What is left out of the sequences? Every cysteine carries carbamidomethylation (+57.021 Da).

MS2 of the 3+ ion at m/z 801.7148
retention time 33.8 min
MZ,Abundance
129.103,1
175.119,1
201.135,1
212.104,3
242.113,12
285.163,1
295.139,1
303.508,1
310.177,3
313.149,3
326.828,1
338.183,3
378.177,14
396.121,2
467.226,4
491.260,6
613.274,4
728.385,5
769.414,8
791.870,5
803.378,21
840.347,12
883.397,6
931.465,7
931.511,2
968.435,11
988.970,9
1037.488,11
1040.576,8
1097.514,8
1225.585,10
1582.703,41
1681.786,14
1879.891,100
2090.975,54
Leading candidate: (ac)-AQAPNPTVDELEKKEEDEYR [99%]
Formula: C102H159N27O40 | Calculated mass: 2402.1238 Da | Precursor error: -0.5 ppm | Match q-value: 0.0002 | Protein: Small nuclear ribonucleoprotein Sm D2 (CHLRE_10g453450v5, A8I074) | Residues: 2-21 | Protein's organism: Chlamydomonas reinhardtii | Residues whose order the peaks leave open: A1-Q2, P4-N5, P6-T7, D9-L11, E12-K13, E15-D17
What each peak is:
y1: 175.12
PN internal: 212.10
b2: 242.11
b3-H2O: 295.14
b3: 313.15
y2: 338.18
y3: 467.23
y12(2+): 791.87
y6: 840.35
y14-NH3(2+): 883.40
y7: 968.44
y16-NH3(2+): 988.97
y17-NH3(2+): 1037.49
y9: 1225.59
y12: 1582.70
y13: 1681.79
y15: 1879.89
y17: 2090.98

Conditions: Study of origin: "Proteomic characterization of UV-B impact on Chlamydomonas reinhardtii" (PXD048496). Species of origin: Chlamydomonas reinhardtii. Experimental condition: material: cells, membrane-enriched pellet; treatment: UV-B; time: 16 h; medium: High Salt Medium. Peptides were produced with trypsin as the protease. The mass spectrometer was Q Exactive HF.